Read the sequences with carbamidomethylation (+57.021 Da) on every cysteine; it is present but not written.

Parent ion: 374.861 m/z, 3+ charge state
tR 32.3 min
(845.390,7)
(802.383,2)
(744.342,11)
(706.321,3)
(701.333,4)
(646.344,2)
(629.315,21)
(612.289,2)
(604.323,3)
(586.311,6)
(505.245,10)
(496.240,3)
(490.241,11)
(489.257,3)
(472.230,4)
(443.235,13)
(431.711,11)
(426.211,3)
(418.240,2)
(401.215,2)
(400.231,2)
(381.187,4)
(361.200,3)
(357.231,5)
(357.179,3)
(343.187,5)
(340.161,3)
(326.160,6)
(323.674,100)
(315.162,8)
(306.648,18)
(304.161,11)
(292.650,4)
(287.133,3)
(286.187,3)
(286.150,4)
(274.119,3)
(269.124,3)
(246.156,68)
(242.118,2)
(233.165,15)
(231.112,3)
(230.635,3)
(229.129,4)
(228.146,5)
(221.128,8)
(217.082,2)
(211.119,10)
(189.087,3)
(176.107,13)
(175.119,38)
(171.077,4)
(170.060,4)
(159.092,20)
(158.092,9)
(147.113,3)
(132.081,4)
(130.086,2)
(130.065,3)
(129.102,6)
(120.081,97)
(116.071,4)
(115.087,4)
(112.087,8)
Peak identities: 323.674 = y4++, 120.081 = imm. F, 175.119 = y1+, 629.315 = y4-NH3+, 159.092 = imm. W, 233.165 = a2+, 443.235 = y3-NH3+, 304.161 = y2+, 431.711 = y6++, 744.342 = y5-NH3+, 505.245 = y7++, 158.092 = y1-NH3+, 112.087 = imm. R-NH3, 315.162 = y4-NH3++, 845.390 = y6-NH3+, 343.187 = int(WR), 381.187 = y5++, 286.150 = y2-H2O+, 472.230 = int(WRE), 230.635 = y3++, 189.087 = int(TD-CO), 287.133 = y2-NH3+, 496.240 = y7-H2O++, 802.383 = b6-NH3+, 646.344 = y4+, 217.082 = int(TD)
Top hit: LFTDWRER, probability 0.99
Calculated monoisotopic mass: 1121.5618 Da; Intensity explained: 63%; Backbone bonds with an ion: 7 of 7; Precursor neutral mass: 1121.561 Da; Residues whose order the peaks leave open: none

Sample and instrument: The sample: run type: standard. Peptides were fragmented with HCD. Sample: chemically synthesised peptides.